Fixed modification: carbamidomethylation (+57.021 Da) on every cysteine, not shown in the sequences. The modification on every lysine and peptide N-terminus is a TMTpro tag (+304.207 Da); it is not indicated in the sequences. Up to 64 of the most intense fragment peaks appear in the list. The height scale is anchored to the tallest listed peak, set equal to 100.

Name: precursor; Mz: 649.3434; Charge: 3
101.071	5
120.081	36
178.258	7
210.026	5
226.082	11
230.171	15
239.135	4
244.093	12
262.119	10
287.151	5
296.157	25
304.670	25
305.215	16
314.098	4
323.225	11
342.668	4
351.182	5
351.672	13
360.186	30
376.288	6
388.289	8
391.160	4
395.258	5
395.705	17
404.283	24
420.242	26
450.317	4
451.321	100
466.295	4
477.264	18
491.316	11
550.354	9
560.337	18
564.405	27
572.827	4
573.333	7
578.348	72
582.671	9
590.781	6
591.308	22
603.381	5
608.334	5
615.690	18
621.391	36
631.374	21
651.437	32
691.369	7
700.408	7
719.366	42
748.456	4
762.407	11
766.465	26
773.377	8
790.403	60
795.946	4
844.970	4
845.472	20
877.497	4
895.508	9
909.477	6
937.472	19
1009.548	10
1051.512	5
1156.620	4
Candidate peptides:
  N[Deamidated]GNQAFNEDSLK [99%]
PTMs: deamidation on N1; Intensity explained: 53%; Backbone bonds with an ion: 11 of 11; From protein: Ragulator complex protein LAMTOR2 (Lamtor2, Q9JHS3); Protein positions: 59-70; Organism: Mus musculus; Measured neutral mass: 1945.008 Da; Residues whose order the peaks leave open: none
Ions assigned:
mz,ion
101.07,Imm-Q
120.08,Imm-F
226.08,int(NE-H2O)
244.09,int(NE)
262.12,int(FN)
305.22,tag ion
391.16,int(FNE)
420.24,b1
451.32,y1
477.26,b2
564.41,y2
591.31,b3
651.44,y3
691.37,a4
719.37,b4
748.46,y4-H2O
762.41,a5
766.47,y4
773.38,b5-NH3
790.40,b5
877.50,y5-H2O
895.51,y5
909.48,a6
937.47,b6
1009.55,y6
1051.51,b7
1156.62,y7

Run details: Organism: Mus musculus. Conditions of this sample: material: heart. Protease: trypsin. Fragment spectra were generated by HCD and measured on Orbitrap Fusion Lumos.